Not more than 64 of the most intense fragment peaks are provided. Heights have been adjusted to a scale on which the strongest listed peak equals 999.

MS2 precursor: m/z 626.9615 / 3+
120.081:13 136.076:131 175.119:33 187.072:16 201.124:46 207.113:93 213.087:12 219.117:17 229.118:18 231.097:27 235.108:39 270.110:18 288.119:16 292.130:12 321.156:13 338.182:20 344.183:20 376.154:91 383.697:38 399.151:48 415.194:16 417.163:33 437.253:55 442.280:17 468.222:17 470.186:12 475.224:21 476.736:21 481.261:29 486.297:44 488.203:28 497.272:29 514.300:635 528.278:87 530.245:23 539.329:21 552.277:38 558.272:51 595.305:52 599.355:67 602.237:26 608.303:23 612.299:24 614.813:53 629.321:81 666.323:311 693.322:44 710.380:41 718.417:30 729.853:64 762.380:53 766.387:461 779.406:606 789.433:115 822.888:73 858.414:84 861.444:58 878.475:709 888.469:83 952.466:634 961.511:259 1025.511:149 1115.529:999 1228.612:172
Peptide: YAGETEIYWHDPIER
Confidence: confident
Other candidates: -
Mods: none | Chemical formula: C86H119N21O27 | Explained intensity: 55% | Bond coverage: 11 of 14 | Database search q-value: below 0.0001 | Species: Toxoplasma gondii | Neutral mass: 1877.863 Da
Interpreted peaks:
136.076: imm. Y
175.119: y1
187.072: internal-GE
207.113: a2
213.087: internal-DP
231.097: internal-ET
235.108: b2
270.110: internal-GET-H2O
288.119: internal-GET
292.130: b3
344.183: internal-TEI
383.697: y6²⁺
417.163: internal-GETE
468.222: y7-NH3²⁺
476.736: y7²⁺
497.272: y4-NH3
514.300: y4
558.272: y8²⁺
602.237: internal-YWHD
612.299: y5-NH3
614.813: y9²⁺
629.321: y5
729.853: y11²⁺
766.387: y6
822.888: y13²⁺
858.414: y14²⁺
952.466: y7
1115.529: y8
1228.612: y9

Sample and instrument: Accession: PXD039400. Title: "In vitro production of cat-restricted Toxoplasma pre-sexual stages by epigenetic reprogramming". Species in the dataset: Homo sapiens and Toxoplasma gondii RH. Recorded for this sample: strain: RH AP2XII-1 mAID / AP2XI-2 mAID; material: infected human foreskin fibroblast cells; genotype: AP2XII-1 and AP2XI-2 conditional double knockdown (auxin-inducible degron); treatment: indole-3-acetic acid (AP2 depletion); time: 48 h; medium: DMEM with 10% fetal bovine serum. The proteins were cleaved with trypsin. Spectrometer: Q Exactive HF.